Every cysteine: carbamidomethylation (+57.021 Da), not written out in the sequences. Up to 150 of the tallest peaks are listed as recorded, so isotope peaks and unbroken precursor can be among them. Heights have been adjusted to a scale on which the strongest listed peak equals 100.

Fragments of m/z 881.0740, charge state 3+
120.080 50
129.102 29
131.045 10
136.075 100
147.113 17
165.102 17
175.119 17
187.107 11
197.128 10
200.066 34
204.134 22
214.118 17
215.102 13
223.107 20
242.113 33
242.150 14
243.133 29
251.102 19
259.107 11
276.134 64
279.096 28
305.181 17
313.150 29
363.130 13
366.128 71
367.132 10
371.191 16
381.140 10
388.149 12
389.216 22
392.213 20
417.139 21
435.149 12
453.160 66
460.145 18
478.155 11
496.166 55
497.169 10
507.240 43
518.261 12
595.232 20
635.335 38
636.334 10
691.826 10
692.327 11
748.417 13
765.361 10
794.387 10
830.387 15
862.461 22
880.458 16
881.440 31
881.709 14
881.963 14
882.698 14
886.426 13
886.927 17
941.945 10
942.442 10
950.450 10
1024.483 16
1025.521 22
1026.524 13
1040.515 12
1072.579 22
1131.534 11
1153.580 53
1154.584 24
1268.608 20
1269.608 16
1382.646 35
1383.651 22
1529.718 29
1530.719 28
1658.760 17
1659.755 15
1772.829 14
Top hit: [+43.0058]-SSYDVFQLEFNDGAYNIKDSTGK 0.99
Mods: carbamylation on the N-terminus
Molecular formula: C116H169N29O42
Precursor mass error: +0.8 ppm
Explained intensity: 74%
Protein match: Fascin (FSCN1, Q16658)
Location: 409-431
Precursor neutral mass: 2640.200 Da
Assignments: Imm-Y = 136.075, internal SYD = 366.128, internal FQ = 276.134, b4 = 496.166, y11 = 1153.580, Imm-F = 120.080, y5 = 507.240, y6 = 635.335, y13 = 1382.646, b2-H2O = 200.066, y1-H2O = 129.102, y14 = 1529.718, internal LE = 243.133, y14 13C = 1530.719, internal YD = 279.096, y11 13C = 1154.584, y13 13C = 1383.651, internal FQL = 389.216, y2 = 204.134, y8 = 862.461, y9 = 1025.521, internal SY-CO = 223.107, b5 = 595.232, y12 = 1268.608, y4 = 392.213, internal SY = 251.102, y15 = 1658.760, y3 = 305.181, y16^2 13C = 886.927, y1 = 147.113, internal QLE = 371.191, y12 13C = 1269.608, y15 13C = 1659.755, internal QL = 242.150, internal DV = 215.102, y9 13C = 1026.524, y16^2 = 886.426, y7 = 748.417, b3-H2O = 363.130, internal FQLE = 518.261, b4-H2O = 478.155, y2-NH3 = 187.107, y13^2 13C = 692.327, b3 = 381.140, y6 13C = 636.334, y14^2 = 765.361, y17-NH3^2 13C = 942.442, y17-NH3^2 = 941.945, internal SYD 13C = 367.132, b4 13C = 497.169, y13^2 = 691.826, y17^2 = 950.450, b1 = 131.045

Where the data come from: Species of origin: Homo sapiens. Conditions of this sample: clinical group: histologically normal; time: fetal; material: testis; extract: basic reversed-phase peptide fractionation; method: basic reversed-phase fractionation, LTQ Orbitrap Elite; fraction: 07. Digestion was done with trypsin. Fragmentation by HCD.